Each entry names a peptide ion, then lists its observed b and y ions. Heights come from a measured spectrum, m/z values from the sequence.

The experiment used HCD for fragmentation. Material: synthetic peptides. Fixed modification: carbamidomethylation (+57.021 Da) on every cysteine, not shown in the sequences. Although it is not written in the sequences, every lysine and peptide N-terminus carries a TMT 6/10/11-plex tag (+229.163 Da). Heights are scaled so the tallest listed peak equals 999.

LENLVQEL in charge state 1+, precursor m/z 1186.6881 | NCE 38
132.102[20] = y1;
343.254[270] = b1;
472.297[450] = b2;
586.340[999] = b3;
699.424[609] = b4;
798.492[250] = b5;
926.551[100] = b6;
1055.593[30] = b7

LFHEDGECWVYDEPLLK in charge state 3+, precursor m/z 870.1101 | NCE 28
314.194[10] = b3++;
343.254[30] = b1;
350.252[180] = y4++;
376.276[350] = y1;
378.716[10] = b4++;
436.229[50] = b5++;
464.740[50] = b6++;
489.360[300] = y2;
529.261[190] = b7++;
602.444[120] = y3;
609.277[869] = b8++;
627.382[60] = b3;
699.497[999] = y4;
702.316[440] = b9++;
751.850[290] = b10++;
756.424[60] = b4;
828.539[170] = y5;
833.382[40] = b11++;
871.451[80] = b5;
890.896[160] = b12++;
928.473[20] = b6;
943.566[230] = y6;
955.417[60] = b13++;
1057.515[90] = b7;
1106.630[340] = y7;
1205.698[80] = y8;
1217.546[70] = b8;
1391.777[10] = y9;
1403.625[40] = b9;
1502.694[30] = b10

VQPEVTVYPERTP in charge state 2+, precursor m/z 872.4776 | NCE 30
116.071[30] = y1;
217.118[40] = y2;
329.239[709] = b1;
373.219[200] = y3;
457.297[999] = b2;
502.262[10] = y4;
599.315[190] = y5;
683.393[120] = b4;
708.362[20] = y12++;
762.378[120] = y6;
764.422[380] = b11++;
782.461[100] = b5;
814.946[280] = b12++;
861.446[50] = y7;
883.509[100] = b6;
962.494[110] = y8;
982.577[140] = b7;
1061.563[80] = y9;
1145.640[210] = b8;
1190.605[30] = y10;
1287.658[460] = y11;
1371.736[50] = b10;
1415.717[180] = y12

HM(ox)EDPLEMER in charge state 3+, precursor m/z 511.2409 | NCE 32
175.119[200] = y1;
184.118[50] = b1++;
257.636[230] = b2++;
304.162[30] = y2;
322.157[220] = b3++;
339.168[30] = y5++;
367.229[400] = b1;
379.671[999] = b4++;
387.694[310] = y6++;
428.197[170] = b5++;
435.202[210] = y3;
484.739[20] = b6++;
514.265[50] = b2;
549.260[20] = b7++;
564.245[549] = y4;
643.307[40] = b3;
677.329[300] = y5;
758.334[300] = b4;
774.381[899] = y6;
855.387[20] = b5;
889.408[70] = y7;
1018.451[30] = y8

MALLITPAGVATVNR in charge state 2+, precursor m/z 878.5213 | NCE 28
175.119[80] = y1;
289.162[40] = y2;
361.211[470] = b1;
432.248[549] = b2;
545.332[859] = b3;
560.315[50] = y5;
658.416[989] = b4;
716.405[40] = y7;
771.500[899] = b5;
872.548[829] = b6;
884.495[999] = y9;
985.543[949] = y10;
1040.638[40] = b8;
1098.627[699] = y11;
1196.727[70] = b10;
1211.711[519] = y12;
1324.795[260] = y13;
1368.812[30] = b12;
1395.832[330] = y14

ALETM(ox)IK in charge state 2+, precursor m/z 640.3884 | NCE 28
301.207[999] = b1;
376.276[769] = y1;
414.291[719] = b2;
489.360[300] = y2;
543.334[839] = b3;
636.395[130] = y3;
644.382[260] = b4;
737.443[320] = y4;
791.417[140] = b5;
866.485[160] = y5;
904.501[130] = b6;
979.570[180] = y6

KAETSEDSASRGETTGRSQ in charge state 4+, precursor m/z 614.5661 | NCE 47
147.076[160] = y1;
234.108[170] = y2;
294.218[210] = b1++;
329.736[150] = b2++;
390.210[70] = y3;
394.258[350] = b3++;
444.781[80] = b4++;
447.231[120] = y4;
488.297[210] = b5++;
548.279[170] = y5;
552.819[230] = b6++;
610.332[999] = b7++;
618.800[400] = y12++;
649.326[270] = y6;
653.848[270] = b8++;
689.367[150] = b9++;
732.883[80] = b10++;
778.369[80] = y7;
835.390[340] = y8

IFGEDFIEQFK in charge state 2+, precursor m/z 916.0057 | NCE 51
343.254[999] = b1;
376.276[280] = y1;
490.323[240] = b2;
523.344[120] = y2;
547.344[160] = b3;
651.403[30] = y3;
676.387[140] = b4;
780.445[10] = y4;
791.414[480] = b5;
938.482[30] = b6

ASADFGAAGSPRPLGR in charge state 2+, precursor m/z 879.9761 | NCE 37
175.119[210] = y1;
232.140[60] = y2;
301.207[380] = b1;
388.239[230] = b2;
442.277[270] = y4;
459.276[140] = b3;
574.303[999] = b4;
593.328[500] = y12++;
659.341[140] = b12++;
695.431[70] = y6;
721.372[100] = b5;
778.393[120] = b6;
792.920[190] = b15++;
839.485[50] = y8;
849.430[180] = b7;
910.522[40] = y9;
920.468[140] = b8;
977.489[90] = b9;
1038.580[60] = y11;
1064.521[130] = b10;
1185.649[250] = y12;
1300.676[80] = y13;
1317.675[60] = b12;
1458.745[50] = y15

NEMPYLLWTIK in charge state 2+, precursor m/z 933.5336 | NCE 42
344.213[420] = b1;
376.276[450] = y1;
473.256[999] = b2;
489.360[170] = y2;
590.407[170] = y3;
604.296[420] = b3;
701.349[80] = b4;
776.487[110] = y4;
864.412[190] = b5;
889.571[50] = y5;
977.496[140] = b6;
1002.655[20] = y6;
1090.580[60] = b7;
1262.771[20] = y8

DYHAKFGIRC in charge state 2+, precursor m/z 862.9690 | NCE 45
179.048[490] = y1;
335.150[40] = y2;
345.197[999] = b1;
505.255[40] = y4;
508.260[320] = b2;
537.311[40] = b5++;
639.356[30] = b7++;
645.319[350] = b3;
652.324[50] = y5;
690.874[30] = y9++;
716.357[180] = b4;
1009.581[30] = y6;
1080.619[40] = y7;
1220.683[40] = b6;
1380.741[40] = y9